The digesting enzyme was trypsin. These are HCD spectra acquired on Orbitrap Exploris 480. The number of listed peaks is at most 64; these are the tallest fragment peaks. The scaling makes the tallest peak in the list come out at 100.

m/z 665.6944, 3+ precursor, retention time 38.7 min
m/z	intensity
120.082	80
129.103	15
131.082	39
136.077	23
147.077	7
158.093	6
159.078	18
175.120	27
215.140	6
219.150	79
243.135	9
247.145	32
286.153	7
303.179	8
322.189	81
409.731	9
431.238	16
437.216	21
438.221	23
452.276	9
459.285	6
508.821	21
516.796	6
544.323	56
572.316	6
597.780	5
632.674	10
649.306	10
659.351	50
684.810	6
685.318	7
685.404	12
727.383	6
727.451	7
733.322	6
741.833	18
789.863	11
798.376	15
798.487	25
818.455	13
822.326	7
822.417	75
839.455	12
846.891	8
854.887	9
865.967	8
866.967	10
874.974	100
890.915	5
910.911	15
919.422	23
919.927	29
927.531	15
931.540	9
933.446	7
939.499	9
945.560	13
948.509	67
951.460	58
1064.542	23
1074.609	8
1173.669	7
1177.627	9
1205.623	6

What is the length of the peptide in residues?
A total of 16 residues.

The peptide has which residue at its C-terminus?
Arginine, i.e. R.

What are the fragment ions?
175.120 is y1, 303.179 is y2, 431.238 is y3, 544.323 is y4, 659.351 is y5, 822.417 is y6, 951.460 is y7, 1064.542 is y8, 1177.627 is y9, 839.455 is y13++, 874.974 is y14++, 948.509 is y15++, 632.674 is y15+++, 247.145 is b2, 818.455 is b7, 409.731 is b7++, 931.540 is b8, 1173.669 is b10, 158.093 is y1-NH3, 286.153 is y2-NH3, 933.446 is y7-H2O, 865.967 is y14-H2O++, 939.499 is y15-H2O++, 219.150 is a2, 131.082 is internal AS-CO, 159.078 is internal AS, 215.140 is internal EL-CO, 243.135 is internal EL, 120.082 is Imm-F, 136.077 is Imm-Y

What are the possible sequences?
VFASRKELLEYDLQQR 0.99